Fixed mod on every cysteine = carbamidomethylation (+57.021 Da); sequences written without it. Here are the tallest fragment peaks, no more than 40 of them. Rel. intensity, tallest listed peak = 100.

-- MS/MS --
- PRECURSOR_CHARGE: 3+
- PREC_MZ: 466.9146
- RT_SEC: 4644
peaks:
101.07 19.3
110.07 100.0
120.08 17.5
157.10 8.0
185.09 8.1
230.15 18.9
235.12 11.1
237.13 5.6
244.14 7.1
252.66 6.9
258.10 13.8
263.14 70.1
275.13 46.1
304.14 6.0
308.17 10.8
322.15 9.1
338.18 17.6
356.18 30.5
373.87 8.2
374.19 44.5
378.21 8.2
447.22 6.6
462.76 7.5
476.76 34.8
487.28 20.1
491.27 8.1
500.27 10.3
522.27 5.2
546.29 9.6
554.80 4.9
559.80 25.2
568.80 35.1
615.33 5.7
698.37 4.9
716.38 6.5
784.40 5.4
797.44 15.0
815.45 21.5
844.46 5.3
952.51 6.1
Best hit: HHVLQTVHPSPF
Match probability: 99%
Precursor mass error: +1.1 ppm
Explained intensity: 85%
Bonds covered: 8 of 11
Source protein: Uracil-DNA glycosylase (ung, Q8AYC6)
Position in protein: 256-267
Species: Gallus gallus
Cleavage: one end was not made by the enzyme
Peak annotations: 110.07 immonium H | 263.14 y2 | 275.13 b2 | 374.19 b3 | 568.80 b10^2+ | 476.76 b8^2+ | 356.18 b3-H2O | 559.80 b10-H2O^2+ | 815.45 b7 | 487.28 b4 | 101.07 immonium Q | 338.18 internal-TVH | 120.08 immonium F | 797.44 b7-H2O | 235.12 internal-HP | 308.17 b5^2+ | 322.15 internal-HPS | 185.09 internal-PS | 157.10 internal-PS-CO | 244.14 b4^2+ | 447.22 y4 | 716.38 b6 | 952.51 b8 | 304.14 internal-HPS-H2O | 615.33 b5 | 237.13 internal-HV | 784.40 y7 | 698.37 b6-H2O

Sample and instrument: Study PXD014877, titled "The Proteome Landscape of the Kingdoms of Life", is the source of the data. The sample: organism: Gallus gallus; fraction: high-pH fraction 7. Proteins were digested with trypsin. Fragmentation by HCD; spectra measured on Q Exactive.